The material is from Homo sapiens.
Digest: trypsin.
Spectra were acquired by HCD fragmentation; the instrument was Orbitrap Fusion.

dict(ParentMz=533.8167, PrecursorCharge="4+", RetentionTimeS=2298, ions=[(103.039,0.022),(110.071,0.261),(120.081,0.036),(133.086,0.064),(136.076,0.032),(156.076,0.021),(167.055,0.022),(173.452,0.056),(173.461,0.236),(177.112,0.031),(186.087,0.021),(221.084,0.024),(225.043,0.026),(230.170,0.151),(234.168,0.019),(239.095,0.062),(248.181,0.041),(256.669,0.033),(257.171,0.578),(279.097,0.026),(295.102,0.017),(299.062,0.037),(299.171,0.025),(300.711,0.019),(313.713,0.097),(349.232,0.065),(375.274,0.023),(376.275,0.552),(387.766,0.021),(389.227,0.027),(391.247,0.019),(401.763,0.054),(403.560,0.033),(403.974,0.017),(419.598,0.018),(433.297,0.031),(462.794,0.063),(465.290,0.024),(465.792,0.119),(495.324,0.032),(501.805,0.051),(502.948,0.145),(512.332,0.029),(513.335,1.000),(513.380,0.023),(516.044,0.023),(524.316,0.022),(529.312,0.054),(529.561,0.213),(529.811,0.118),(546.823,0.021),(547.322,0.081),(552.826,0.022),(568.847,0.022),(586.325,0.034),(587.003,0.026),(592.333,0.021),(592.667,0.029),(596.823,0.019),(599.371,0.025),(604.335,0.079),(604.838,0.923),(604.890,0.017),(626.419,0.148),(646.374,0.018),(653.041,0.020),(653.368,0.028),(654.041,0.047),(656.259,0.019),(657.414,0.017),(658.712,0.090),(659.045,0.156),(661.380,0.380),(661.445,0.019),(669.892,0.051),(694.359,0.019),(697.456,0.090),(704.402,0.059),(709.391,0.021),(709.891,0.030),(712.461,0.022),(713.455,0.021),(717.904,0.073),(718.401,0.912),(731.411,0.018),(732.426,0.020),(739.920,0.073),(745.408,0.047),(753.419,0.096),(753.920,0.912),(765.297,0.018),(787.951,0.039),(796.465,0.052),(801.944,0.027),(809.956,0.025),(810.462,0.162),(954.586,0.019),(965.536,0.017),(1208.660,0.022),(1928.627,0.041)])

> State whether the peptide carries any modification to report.
Yes, it bears a TMT 6/10/11-plex tag on the N-terminus, a TMT 6/10/11-plex tag on K1 and a TMT 6/10/11-plex tag on K12.

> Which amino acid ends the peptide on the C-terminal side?
Lysine, written K.

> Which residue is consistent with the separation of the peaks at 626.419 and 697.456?
The step is 71.037; alanine (A) has residue mass 71.037 and matches it.

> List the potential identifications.
[TMT6plex]-K[TMT6plex]SQQYDLNALHK[TMT6plex]
Match confidence: very high
Other possibilities: none in contention

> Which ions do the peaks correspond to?
110.07 Imm-H
136.08 Imm-Y
186.09 internal-NA
230.17 intact tag
257.17 y2++
279.10 internal-YD
299.17 internal-LNA
313.71 y3++
349.23 y4++
376.28 y1+
401.76 b3++
462.79 y6++
465.79 b4++
495.32 y2-H2O+
513.34 y2+
529.31 prec-H2O++++
529.56 prec-NH3++++
529.81 prec-NH3++++ M+1
547.32 b5++
586.33 b11+++
604.84 b6++
626.42 y3+
661.38 b7++
697.46 y4+
709.39 b8-H2O++
709.89 b8-NH3++
718.40 b8++
745.41 b9-NH3++
753.92 b9++
801.94 b10-NH3++
810.46 b10++
1208.66 b6+

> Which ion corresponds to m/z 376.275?
mz=376.275; ion=y1+; description=the last residue (K), charge 1+

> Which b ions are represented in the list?
b3, b4, b5, b6, b7, b8, b9, b10 and b11.

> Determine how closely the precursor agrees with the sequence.
m/z calculated: 533.8162. Resulting error: +0.9 ppm.